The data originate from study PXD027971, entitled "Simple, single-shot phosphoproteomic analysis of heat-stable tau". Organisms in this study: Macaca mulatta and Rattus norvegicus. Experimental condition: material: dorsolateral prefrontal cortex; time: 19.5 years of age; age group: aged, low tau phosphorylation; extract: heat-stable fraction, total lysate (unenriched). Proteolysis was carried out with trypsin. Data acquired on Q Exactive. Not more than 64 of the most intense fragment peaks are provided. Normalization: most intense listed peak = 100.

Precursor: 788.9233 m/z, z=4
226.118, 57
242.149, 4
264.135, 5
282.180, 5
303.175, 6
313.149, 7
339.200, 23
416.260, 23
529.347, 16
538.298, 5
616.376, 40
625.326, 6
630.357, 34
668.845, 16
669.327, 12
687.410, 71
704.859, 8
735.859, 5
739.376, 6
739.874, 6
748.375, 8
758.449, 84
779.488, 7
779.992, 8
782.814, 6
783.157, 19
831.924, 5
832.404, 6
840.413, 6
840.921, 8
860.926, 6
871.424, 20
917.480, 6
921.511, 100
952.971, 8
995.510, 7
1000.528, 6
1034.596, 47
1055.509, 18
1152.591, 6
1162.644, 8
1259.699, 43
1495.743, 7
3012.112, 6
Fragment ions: 303.175: y2 +QR; 416.260: y3 +L; 529.347: y4 +L; 616.376: y5 +S; 687.410: y6 +A; 758.449: y7 +A; 921.511: y8 +Y; 1034.596: y9 +L; 1162.644: y10 +Q; 1259.699: y11 +P; 630.357: y11(2+); 226.118: PQ internal; 242.149: QL internal; 282.180: PLA internal; 313.149: SPQ internal; 339.200: PQL internal; 538.298: PLAGQA internal
Best match: TLPSPPPEEAHLPLAGQASPQLYAASLLQR (prob. 90%)
PTMs: none
Chemical formula: C142H226N38O43
Calculated mass: 3151.6666 Da
Precursor mass error: -0.8 ppm
Share of listed intensity explained: 72%
Precursor neutral mass: 3151.664 Da